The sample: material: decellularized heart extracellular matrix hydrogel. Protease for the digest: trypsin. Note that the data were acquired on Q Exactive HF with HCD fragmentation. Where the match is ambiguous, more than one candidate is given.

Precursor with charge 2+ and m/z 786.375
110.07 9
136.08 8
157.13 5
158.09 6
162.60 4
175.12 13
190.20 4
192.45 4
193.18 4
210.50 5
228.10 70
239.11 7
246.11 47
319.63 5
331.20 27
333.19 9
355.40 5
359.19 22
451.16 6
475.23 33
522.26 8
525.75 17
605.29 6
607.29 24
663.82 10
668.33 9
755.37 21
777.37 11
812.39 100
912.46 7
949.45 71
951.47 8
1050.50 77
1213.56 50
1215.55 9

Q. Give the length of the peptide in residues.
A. Peptide length = 15 residues.

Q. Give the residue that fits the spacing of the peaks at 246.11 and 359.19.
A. The observed gap, 113.08, agrees with the residue mass of leucine or isoleucine (L/I), 113.08.

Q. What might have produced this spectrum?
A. SSAIYTHGSTAYSAR
Estimated confidence: 0.99

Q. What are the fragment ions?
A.
- 110.07: immonium H
- 136.08: immonium Y
- 158.09: y1-17
- 175.12: y1
- 228.10: b3-18
- 239.11: internal TH
- 246.11: b3
- 331.20: a4
- 333.19: y3
- 359.19: b4
- 475.23: y9^2
- 522.26: b5
- 525.75: y10^2
- 605.29: b6-18
- 607.29: y11^2
- 663.82: y12^2
- 668.33: y6
- 755.37: y7
- 777.37: p-18^2
- 812.39: y8
- 949.45: y9
- 1050.50: y10
- 1213.56: y11

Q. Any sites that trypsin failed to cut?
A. None.

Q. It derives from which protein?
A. Myomesin-1 (MYOM1, A0A480KXA1), residues 36 to 50; the same sequence is also encoded elsewhere (other genes: 2).

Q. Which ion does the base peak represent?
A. The annotation at m/z 812.39 is y8, which stands for the last 8 residues (GSTAYSAR), charge 1+.

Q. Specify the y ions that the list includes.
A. y1, y3, y6, y7, y8, y9, y10, y11 and y12.